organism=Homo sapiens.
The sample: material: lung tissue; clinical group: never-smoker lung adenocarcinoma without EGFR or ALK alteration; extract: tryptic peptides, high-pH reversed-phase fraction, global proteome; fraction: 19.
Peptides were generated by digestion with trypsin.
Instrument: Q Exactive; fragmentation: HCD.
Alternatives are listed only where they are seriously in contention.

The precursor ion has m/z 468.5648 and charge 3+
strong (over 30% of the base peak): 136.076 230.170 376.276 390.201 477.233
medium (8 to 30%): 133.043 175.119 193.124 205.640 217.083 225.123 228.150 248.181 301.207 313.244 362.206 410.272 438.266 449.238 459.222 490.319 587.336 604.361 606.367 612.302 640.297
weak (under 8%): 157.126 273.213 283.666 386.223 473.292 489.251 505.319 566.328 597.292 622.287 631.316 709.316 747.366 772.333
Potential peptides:
* [TMT6plex]-C[Carbamidomethyl]SYC[Carbamidomethyl]NNK[TMT6plex]	99%
Formula: C52[13C]8H96N14[15N]2O18S2
Monoisotopic mass: 1402.6739 Da
Intensity explained: 71%
From protein: LIM domain and actin-binding protein 1 (LIMA1, Q9UHB6)
Stretches of unproven order: none
Fragment assignments: 133.043 immonium C(cam), 136.076 immonium Y, 230.170 whole tag, 362.206 a1, 376.276 y1, 390.201 b1, 449.238 a2, 459.222 b2-H2O, 473.292 y2-NH3, 477.233 b2, 490.319 y2, 587.336 y3-NH3, 604.361 y3, 612.302 a3, 622.287 b3-H2O, 640.297 b3, 747.366 y4-NH3